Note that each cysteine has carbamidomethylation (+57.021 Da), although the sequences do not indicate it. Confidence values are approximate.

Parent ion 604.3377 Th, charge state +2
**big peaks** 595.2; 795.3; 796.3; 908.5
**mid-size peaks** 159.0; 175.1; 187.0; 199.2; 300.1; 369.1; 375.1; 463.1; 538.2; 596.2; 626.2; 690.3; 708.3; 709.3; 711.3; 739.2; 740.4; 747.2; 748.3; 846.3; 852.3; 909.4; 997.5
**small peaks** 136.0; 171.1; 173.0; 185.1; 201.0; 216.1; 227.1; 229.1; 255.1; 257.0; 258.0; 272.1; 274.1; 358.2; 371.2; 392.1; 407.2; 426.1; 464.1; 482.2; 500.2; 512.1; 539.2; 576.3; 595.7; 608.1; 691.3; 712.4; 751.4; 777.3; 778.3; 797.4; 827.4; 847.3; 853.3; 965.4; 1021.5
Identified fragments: y1 (175.1), y2 (274.1), y3 (375.1), y4 (538.2), y6 (708.3), y7 (795.3), y8 (908.5), y9 (1021.5), b2 (187.0), b3 (300.1), b5 (500.2), y2-NH3 (257.0), y3-NH3 (358.2), y6-H2O (690.3), y7-H2O (777.3), b5-H2O (482.2), a2 (159.0), a3 (272.1), imm. Y (136.0), y4+i (539.2), y6+i (709.3), y7+i (796.3), y8+i (909.4)
Possible sequences:
* DALISLGYTVR (0.99)
Mods: none
Error: +0.0 ppm
Matched intensity: 57%
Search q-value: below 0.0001
Protein: NYN domain-containing protein (Tery_4322, Q10WQ8)
Position in protein: 64-74
Precursor neutral mass: 1206.661 Da
Stretches of unproven order: D1-A2, L6-G7

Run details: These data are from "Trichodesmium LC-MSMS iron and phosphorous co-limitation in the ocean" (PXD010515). The specimen is from Trichodesmium erythraeum IMS101. Sample conditions: strain: IMS101. The sample was digested using trypsin. Spectra from Orbitrap Fusion. The fragment scans are low resolution (about ±0.5 m/z).